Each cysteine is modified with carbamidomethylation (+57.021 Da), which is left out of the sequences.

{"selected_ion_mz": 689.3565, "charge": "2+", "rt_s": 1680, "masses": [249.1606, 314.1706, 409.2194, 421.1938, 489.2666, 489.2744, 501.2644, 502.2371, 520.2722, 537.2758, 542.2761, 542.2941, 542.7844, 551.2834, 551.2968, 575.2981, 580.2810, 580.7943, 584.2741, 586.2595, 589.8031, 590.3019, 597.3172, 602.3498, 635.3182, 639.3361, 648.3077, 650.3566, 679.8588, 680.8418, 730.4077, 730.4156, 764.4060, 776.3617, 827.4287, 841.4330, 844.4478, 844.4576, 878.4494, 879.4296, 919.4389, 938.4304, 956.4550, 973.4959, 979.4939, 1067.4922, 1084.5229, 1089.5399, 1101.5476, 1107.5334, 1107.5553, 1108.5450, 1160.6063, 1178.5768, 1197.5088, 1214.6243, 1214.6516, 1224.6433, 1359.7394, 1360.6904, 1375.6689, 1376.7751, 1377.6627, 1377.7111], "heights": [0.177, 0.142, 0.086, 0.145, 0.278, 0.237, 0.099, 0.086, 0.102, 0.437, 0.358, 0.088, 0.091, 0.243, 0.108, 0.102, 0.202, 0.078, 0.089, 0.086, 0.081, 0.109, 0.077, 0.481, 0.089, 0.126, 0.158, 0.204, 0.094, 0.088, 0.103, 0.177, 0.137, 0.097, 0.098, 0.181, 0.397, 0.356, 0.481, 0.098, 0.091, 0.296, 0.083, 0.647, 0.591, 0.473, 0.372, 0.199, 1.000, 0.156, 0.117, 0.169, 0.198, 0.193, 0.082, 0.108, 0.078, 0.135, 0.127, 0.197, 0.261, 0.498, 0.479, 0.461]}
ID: YIQENQLENVK
Chance of being right: 99%
Other possibilities: none
Modified residues: none | Elemental formula: C60H96N16O21 | Calculated mass: 1376.6936 Da | Precursor mass error: +3.5 ppm | Intensity explained: 34% | Cleavages seen: 7 of 10 | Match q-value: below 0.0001 | Measured neutral mass: 1376.698 Da | Order not fixed by the main ion series: E8-K11
What each peak is:
- y9, 1101.5476
- y8, 973.4959
- y5, 602.3498
- y7, 844.4478
- y9-NH3, 1084.5229
- y9-H2O^2, 542.2761
- y4, 489.2666
- y9^2, 551.2834
- a2, 249.1606
- b5, 648.3077
- y10, 1214.6243
- y6, 730.4077
- y7-NH3, 827.4287
- b6, 776.3617
- p-NH3^2, 680.8418
- y8-NH3, 956.4550
Looks chimeric with: SLAQTNNIQAYR (2+, m/z 689.85): y3 409.2194, b5 501.2644, y4 537.2758, y5 650.3566, y6 764.4060, y7 878.4494, y8 979.4939, y9 1107.5553

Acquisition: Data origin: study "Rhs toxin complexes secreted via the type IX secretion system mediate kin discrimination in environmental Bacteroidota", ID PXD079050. Material from Chryseobacterium nematophagum was analysed. Sample conditions: material: culture supernatant (secreted proteins); genotype: wild type; time: overnight culture; extract: TCA precipitation. The digest was prepared with trypsin. Spectra from timsTOF HT.